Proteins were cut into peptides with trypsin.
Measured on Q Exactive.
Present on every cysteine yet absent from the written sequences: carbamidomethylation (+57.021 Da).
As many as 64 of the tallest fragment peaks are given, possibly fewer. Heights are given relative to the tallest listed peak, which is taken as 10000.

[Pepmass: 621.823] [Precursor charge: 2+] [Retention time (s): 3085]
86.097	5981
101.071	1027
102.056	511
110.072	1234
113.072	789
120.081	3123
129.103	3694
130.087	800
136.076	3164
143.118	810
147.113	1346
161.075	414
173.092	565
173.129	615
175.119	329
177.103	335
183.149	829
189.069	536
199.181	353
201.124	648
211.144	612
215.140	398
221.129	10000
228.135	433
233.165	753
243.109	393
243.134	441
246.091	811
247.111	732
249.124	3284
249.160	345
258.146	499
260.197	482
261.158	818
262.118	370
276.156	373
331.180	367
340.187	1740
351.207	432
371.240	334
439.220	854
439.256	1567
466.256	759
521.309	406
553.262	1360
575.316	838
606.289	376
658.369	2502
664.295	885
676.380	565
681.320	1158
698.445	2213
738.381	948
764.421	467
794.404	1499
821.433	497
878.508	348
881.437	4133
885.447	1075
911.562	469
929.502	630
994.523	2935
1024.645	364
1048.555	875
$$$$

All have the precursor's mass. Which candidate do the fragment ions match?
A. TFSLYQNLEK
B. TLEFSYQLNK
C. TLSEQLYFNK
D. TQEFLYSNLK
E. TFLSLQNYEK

TFLSLQNYEK, candidate E. How many b and y ions does each candidate match? 5 for A, 3 for B, 3 for C, 2 for D and 9 for E.

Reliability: almost certain
Annotation:
ion	m/z
y1 +K	147.113
y2 +E	276.156
y3 +Y	439.220
y4 +N	553.262
y5 +Q	681.320
y6 +L	794.404
y7 +S	881.437
y8 +L	994.523
b2 +TF	249.124
y1-H2O	129.103
y1-NH3	130.087
y2-H2O	258.146
y5-NH3	664.295
a2	221.129
internal LS-CO	173.129
internal LS	201.124
internal QN	243.109
L/I immonium	86.097
Q immonium	101.071
E immonium	102.056
F immonium	120.081
Y immonium	136.076
Probable co-eluting peptide: GMGIFYSNLNK (2+), giving b2 189.069, b3 246.091, y2 261.158, y5 575.316, y6 738.381, y7 885.447